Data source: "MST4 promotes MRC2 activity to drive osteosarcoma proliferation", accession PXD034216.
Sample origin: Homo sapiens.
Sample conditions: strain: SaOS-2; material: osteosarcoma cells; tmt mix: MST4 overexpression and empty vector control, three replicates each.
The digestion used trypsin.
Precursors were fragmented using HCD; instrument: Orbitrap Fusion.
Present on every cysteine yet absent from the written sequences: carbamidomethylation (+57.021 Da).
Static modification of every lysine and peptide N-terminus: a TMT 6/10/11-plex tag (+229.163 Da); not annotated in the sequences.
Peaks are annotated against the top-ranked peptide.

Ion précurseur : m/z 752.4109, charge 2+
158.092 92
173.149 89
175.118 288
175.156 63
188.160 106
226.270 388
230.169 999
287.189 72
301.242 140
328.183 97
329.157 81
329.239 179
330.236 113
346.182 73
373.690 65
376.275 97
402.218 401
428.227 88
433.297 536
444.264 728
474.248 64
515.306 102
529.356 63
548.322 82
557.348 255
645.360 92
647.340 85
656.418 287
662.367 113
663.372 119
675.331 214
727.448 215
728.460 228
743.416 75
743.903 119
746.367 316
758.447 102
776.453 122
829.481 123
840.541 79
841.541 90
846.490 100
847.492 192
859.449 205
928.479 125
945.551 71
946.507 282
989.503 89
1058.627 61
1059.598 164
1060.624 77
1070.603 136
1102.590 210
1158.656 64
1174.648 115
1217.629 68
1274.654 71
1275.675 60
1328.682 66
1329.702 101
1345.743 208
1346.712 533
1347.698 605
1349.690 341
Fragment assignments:
- y1-NH3, 158.092
- y1, 175.118
- intact tag, 230.169
- b1, 287.189
- y3-NH3, 329.157
- y3, 346.182
- b2, 402.218
- y4-NH3, 428.227
- b3, 515.306
- y6, 645.360
- a4, 647.340
- b4, 675.331
- p-H2O^2, 743.416
- p-NH3^2, 743.903
- b5, 746.367
- y7, 758.447
- y8, 829.481
- b6, 859.449
- b7-H2O, 928.479
- y9, 989.503
- y10, 1102.590
- b9, 1158.656
- y11, 1217.629
- b11, 1329.702
Assignment: GDLCAISLVGNR
Posterior probability: 99%
Lower-ranked matches: none found
PTMs: only the fixed ones; Precursor error: -0.4 ppm; Bond coverage: 8 of 11; Species: Homo sapiens; Residues whose order the peaks leave open: S7-V9, G10-N11